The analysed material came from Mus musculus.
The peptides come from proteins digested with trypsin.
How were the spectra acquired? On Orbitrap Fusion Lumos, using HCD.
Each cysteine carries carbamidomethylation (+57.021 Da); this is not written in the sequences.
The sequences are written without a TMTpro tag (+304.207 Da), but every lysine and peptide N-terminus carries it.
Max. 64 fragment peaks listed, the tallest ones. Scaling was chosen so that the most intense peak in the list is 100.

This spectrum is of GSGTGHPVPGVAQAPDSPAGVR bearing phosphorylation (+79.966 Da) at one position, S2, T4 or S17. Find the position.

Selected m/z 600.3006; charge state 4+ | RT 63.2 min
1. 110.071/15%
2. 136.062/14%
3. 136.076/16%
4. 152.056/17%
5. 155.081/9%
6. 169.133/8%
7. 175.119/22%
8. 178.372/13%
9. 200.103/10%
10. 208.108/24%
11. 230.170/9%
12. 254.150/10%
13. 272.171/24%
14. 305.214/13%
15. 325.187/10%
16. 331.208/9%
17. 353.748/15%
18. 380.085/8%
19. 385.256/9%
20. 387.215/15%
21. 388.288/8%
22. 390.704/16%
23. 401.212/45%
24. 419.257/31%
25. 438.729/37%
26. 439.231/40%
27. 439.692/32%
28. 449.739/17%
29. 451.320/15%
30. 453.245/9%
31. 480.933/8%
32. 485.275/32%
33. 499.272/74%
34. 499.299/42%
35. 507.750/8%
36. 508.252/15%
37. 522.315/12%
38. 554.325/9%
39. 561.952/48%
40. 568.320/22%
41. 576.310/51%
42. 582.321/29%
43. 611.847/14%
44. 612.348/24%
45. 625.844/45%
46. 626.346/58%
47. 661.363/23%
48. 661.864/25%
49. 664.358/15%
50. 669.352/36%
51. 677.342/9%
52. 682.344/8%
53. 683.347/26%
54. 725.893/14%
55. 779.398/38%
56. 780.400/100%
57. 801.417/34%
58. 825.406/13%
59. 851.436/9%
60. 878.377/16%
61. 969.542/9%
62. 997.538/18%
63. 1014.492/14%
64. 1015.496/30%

It sits on S17: GSGTGHPVPGVAQAPDS(ph)PAGVR. The fragment evidence, b8 2+ at 499.272, b10 2+ at 576.310 and b11 2+ at 625.844, agrees with S17 but not with T4. The ion evidence from b8 2+ at 499.272, b10 2+ at 576.310 and b11 2+ at 625.844 matches a modified S17 and not a modification on S2.

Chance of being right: 98%
Identified fragments: 110.071 is Imm-H, 155.081 is internal-PG, 175.119 is y1, 200.103 is internal-AQ, 254.150 is internal-VPG, 305.214 is whole tag, 325.187 is internal-PGVA, 331.208 is y3, 380.085 is internal-PDS(ph), 390.704 is y8-H3PO4 2+, 401.212 is b6 2+, 439.692 is y8 2+, 449.739 is b7 2+, 453.245 is internal-PGVAQ, 499.272 is b8 2+, 499.299 is y5, 568.320 is y6-H3PO4, 576.310 is b10 2+, 625.844 is b11 2+, 626.346 is b11 2+ isotope, 661.363 is b12 2+, 661.864 is b12 2+ isotope, 664.358 is b5, 683.347 is y7-H3PO4, 780.400 is y8-H3PO4, 801.417 is b6, 851.436 is y9-H3PO4, 878.377 is y8, 969.542 is a8, 997.538 is b8